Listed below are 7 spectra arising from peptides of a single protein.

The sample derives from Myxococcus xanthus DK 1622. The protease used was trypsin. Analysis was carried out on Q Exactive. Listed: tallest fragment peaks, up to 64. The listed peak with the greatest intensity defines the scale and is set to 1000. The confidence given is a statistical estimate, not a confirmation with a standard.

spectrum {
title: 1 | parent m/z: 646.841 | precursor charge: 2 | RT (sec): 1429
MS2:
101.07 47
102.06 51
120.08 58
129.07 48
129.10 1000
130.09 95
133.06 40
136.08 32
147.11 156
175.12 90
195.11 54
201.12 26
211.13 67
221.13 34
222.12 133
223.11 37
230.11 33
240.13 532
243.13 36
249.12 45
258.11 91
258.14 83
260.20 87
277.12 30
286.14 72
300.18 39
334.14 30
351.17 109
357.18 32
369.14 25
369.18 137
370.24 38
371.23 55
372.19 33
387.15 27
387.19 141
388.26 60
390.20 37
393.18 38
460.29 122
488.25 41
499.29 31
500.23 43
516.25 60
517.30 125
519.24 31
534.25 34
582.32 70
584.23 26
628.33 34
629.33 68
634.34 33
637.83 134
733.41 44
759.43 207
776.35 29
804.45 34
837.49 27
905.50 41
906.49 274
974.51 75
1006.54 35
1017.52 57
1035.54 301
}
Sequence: EKEFLEEQLK (secure, 99%)
Fragment annotation:
101.07	immonium Q
102.06	a1+
120.08	immonium F
129.10	y1-H2O+
130.09	y1-NH3+
147.11	y1+
230.11	internal-EQ-CO
240.13	b2-H2O+
243.13	internal-LE
249.12	internal-EF-CO
258.11	internal-EQ
258.14	b2+
260.20	y2+
277.12	internal-EF
369.14	internal-EEQ-H2O
369.18	b3-H2O+
370.24	y3-H2O+
371.23	y3-NH3+
387.15	internal-EEQ
387.19	b3+
388.26	y3+
390.20	internal-EFL
499.29	y4-H2O+
516.25	b4-H2O+
517.30	y4+
519.24	internal-EFLE
534.25	b4+
582.32	y9++
628.33	y5-H2O+
629.33	b5-H2O+
637.83	precursor-H2O++
759.43	y6+
906.49	y7+
1017.52	y8-H2O+
1035.54	y8+

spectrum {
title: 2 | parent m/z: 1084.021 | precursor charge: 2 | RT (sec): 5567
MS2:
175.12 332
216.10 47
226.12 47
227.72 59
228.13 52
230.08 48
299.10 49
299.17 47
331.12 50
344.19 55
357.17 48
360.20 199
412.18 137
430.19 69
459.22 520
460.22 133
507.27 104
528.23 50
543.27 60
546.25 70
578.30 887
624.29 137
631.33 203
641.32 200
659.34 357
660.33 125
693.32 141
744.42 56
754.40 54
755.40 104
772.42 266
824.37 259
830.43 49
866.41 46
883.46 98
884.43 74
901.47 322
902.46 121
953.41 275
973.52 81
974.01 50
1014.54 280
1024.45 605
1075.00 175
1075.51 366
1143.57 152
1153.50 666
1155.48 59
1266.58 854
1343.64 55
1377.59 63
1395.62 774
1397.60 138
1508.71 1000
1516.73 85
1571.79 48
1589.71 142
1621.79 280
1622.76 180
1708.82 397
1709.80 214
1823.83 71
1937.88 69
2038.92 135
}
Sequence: KTNDSILELEAEMDAFANR (secure, 99%)
Fragment annotation:
175.12	y1+
216.10	internal-TN
230.08	internal-ND
331.12	internal-TND
344.19	b3+
360.20	y3+
430.19	internal-NDSI
459.22	b4+
507.27	y4+
546.25	b5+
578.30	y5+
641.32	b6-H2O+
659.34	b6+
693.32	y6+
744.42	a7+
754.40	b7-H2O+
755.40	b7-NH3+
772.42	b7+
824.37	y7+
883.46	b8-H2O+
884.43	b8-NH3+
901.47	b8+
953.41	y8+
1014.54	b9+
1024.45	y9+
1075.00	precursor-H2O++
1075.51	precursor-NH3++
1143.57	b10+
1153.50	y10+
1266.58	y11+
1343.64	b12+
1377.59	y12-H2O+
1395.62	y12+
1508.71	y13+
1589.71	b14+
1621.79	y14+
1708.82	y15+
1823.83	y16+
1937.88	y17+
2038.92	y18+

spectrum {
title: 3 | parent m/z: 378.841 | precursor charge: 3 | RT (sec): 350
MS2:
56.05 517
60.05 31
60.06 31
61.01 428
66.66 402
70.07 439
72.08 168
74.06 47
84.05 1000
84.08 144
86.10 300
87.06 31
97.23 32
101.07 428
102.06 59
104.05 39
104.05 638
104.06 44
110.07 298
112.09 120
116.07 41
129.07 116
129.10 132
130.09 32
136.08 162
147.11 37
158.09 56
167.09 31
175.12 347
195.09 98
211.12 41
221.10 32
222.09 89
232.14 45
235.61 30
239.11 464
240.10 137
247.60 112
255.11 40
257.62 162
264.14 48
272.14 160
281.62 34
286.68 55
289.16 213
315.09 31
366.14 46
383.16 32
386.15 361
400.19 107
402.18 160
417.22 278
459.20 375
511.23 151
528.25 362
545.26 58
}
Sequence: THYGMQQNR (secure, 99%)
Fragment annotation:
74.06	a1+
84.05	immonium Q-NH3
87.06	immonium N
101.07	immonium Q
104.05	immonium M
110.07	immonium H
112.09	immonium R-NH3
136.08	immonium Y
158.09	y1-NH3+
175.12	y1+
211.12	a2+
221.10	b2-H2O+
239.11	b2+
272.14	y2-NH3+
289.16	y2+
400.19	y3-NH3+
402.18	b3+
417.22	y3+
459.20	b4+
528.25	y4-NH3+

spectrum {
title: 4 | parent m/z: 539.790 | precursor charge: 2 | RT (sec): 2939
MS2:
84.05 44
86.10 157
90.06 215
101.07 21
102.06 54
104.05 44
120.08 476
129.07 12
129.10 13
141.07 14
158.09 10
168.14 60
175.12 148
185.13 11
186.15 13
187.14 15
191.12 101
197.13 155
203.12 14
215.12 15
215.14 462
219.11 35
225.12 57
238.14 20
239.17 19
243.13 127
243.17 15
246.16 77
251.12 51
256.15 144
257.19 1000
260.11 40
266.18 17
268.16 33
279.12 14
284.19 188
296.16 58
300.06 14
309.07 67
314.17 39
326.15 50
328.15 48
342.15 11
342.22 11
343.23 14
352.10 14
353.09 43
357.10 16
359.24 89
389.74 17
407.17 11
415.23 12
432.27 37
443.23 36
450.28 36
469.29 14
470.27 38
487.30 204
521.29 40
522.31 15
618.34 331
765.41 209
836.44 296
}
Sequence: ELAFMQLAR (secure, 99%)
Fragment annotation:
84.05	immonium E-H2O
86.10	immonium L/I
101.07	immonium Q
102.06	a1+
104.05	immonium M
120.08	immonium F
158.09	y1-NH3+
175.12	y1+
185.13	internal-LA
191.12	internal-AF-CO
215.14	a2+
219.11	internal-AF
225.12	b2-H2O+
243.13	b2+
246.16	y2+
251.12	internal-FM-CO
260.11	internal-MQ
279.12	internal-FM
296.16	b3-H2O+
314.17	b3+
342.22	y3-NH3+
359.24	y3+
407.17	internal-FMQ
443.23	b4-H2O+
469.29	y4-H2O+
470.27	y4-NH3+
487.30	y4+
618.34	y5+
765.41	y6+
836.44	y7+

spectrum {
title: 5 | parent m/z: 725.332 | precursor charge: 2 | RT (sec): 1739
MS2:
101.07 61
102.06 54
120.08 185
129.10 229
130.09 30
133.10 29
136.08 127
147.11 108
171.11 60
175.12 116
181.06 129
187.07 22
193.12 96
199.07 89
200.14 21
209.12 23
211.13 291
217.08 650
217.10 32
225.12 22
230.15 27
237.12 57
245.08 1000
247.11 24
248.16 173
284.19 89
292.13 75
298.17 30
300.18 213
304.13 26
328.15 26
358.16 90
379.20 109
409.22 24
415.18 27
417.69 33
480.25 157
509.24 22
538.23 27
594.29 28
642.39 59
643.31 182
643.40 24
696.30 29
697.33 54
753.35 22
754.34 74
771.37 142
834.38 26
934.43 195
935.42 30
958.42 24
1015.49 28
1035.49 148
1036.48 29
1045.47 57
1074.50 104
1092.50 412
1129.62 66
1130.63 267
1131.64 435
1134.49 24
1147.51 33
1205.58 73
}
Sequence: DELGTYQYTMTK (secure, 99%)
Fragment annotation:
101.07	immonium Q
102.06	immonium E
129.10	y1-H2O+
130.09	y1-NH3+
136.08	immonium Y
147.11	y1+
171.11	internal-LG
217.08	a2+
230.15	y2-H2O+
245.08	b2+
248.16	y2+
292.13	internal-YQ
358.16	b3+
379.20	y3+
415.18	b4+
480.25	y4+
509.24	y8-H2O++
594.29	y10-H2O++
643.31	y5+
754.34	y6-NH3+
771.37	y6+
934.43	y7+
1092.50	y9+
1205.58	y10+

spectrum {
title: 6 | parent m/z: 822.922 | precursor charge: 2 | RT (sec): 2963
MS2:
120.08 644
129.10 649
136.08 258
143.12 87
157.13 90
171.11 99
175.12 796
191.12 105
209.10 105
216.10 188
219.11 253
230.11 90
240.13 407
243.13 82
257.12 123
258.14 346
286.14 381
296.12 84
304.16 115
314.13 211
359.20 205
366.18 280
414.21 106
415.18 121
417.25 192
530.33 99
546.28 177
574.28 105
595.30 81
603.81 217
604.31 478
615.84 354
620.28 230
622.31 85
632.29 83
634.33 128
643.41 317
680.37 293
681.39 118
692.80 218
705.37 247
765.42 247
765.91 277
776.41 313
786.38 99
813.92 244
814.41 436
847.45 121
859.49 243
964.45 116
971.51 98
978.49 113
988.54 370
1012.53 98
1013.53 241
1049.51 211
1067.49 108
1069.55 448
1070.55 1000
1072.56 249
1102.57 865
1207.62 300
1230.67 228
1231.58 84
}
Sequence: DGLEKNETDIILER (secure, 99%)
Fragment annotation:
175.12	y1+
258.14	a3+
286.14	b3+
304.16	y2+
415.18	b4+
417.25	y3+
530.33	y4+
615.84	y10++
643.41	y5+
765.42	y13++
813.92	precursor-H2O++
814.41	precursor-NH3++
859.49	y7+
971.51	y8-NH3+
988.54	y8+
1102.57	y9+
1230.67	y10+

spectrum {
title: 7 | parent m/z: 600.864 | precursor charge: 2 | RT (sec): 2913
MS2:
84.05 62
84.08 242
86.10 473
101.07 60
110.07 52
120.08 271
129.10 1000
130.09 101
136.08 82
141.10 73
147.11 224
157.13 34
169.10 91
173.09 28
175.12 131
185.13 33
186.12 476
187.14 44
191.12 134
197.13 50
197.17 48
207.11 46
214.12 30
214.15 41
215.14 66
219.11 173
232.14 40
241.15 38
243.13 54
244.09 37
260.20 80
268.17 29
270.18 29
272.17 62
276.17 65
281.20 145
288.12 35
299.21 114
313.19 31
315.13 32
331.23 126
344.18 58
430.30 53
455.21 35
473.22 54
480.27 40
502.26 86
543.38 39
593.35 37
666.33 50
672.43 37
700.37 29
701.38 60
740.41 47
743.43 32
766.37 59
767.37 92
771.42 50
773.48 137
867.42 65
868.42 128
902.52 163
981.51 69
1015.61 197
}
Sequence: GKLETELVALK (secure, 99%)
Fragment annotation:
84.05	immonium E-H2O
84.08	immonium K-NH3
86.10	immonium L/I
129.10	y1-H2O+
130.09	y1-NH3+
147.11	y1+
169.10	b2-NH3+
186.12	b2+
260.20	y2+
281.20	b3-H2O+
299.21	b3+
331.23	y3+
344.18	internal-LET
430.30	y4+
473.22	internal-LETE
543.38	y5+
672.43	y6+
743.43	a7+
771.42	b7+
773.48	y7+
902.52	y8+
1015.61	y9+

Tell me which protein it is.
Tetratricopeptide repeat protein (MXAN_2541, Q1D9B3).

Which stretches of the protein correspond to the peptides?
ELAFMQLAR (363-371), THYGMQQNR (372-380), DGLEKNETDIILER (497-510), KTNDSILELEAEMDAFANR (523-541), GKLETELVALK (575-585), EKEFLEEQLK (602-611), DELGTYQYTMTK (644-655).

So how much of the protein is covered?
Coverage = 84/673 residues = 12%.